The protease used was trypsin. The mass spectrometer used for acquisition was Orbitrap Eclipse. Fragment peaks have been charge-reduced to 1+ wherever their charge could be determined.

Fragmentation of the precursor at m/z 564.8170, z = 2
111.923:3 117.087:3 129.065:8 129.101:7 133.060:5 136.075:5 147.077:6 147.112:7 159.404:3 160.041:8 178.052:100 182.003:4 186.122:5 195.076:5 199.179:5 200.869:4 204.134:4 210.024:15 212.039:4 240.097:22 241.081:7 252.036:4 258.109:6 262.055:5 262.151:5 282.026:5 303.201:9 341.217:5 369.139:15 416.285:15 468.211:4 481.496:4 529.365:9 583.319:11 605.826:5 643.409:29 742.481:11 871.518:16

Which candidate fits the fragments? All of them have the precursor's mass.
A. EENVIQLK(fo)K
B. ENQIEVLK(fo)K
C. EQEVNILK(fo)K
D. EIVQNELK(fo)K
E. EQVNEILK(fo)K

Option: C; peptide: EQEVNILK(fo)K.

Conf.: 0.90
Ions assigned: 129.101 y1-H2O+, 147.112 y1+, 240.097 b2-H2O+, 241.081 b2-NH3+, 258.109 b2+, 303.201 y2+, 341.217 NIL internal, 369.139 b3-H2O+, 416.285 y3+, 468.211 b4-H2O+, 529.365 y4+, 643.409 y5+, 742.481 y6+, 871.518 y7+